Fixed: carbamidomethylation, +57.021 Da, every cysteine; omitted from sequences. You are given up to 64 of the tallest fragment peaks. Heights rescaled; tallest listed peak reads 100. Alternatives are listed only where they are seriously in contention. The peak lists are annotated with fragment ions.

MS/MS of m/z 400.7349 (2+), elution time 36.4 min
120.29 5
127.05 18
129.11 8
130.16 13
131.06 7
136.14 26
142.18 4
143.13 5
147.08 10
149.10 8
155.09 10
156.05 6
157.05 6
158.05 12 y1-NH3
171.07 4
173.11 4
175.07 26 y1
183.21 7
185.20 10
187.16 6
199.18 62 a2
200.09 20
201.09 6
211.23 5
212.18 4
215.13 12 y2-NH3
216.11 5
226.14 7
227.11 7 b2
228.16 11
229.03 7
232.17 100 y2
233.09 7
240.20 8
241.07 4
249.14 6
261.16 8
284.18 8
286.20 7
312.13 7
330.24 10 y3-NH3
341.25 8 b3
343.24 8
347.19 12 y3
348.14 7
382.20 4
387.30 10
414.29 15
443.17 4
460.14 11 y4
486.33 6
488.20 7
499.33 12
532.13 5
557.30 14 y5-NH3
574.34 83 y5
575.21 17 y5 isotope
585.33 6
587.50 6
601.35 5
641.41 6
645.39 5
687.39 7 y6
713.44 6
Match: LINLDGR (confidence 0.98)
Mods: none | Formula: C34H61N11O11 | Mass error: +0.1 ppm | Backbone bonds with an ion: 6 of 6 | Measured neutral mass: 799.455 Da | Order not shown by the fragments: none

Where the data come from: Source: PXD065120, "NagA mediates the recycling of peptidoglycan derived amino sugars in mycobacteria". The sample originates from Mycolicibacterium smegmatis. The proteins were cleaved with trypsin. Analysis was carried out on Orbitrap Fusion. The fragment scans are low resolution (about ±0.5 m/z).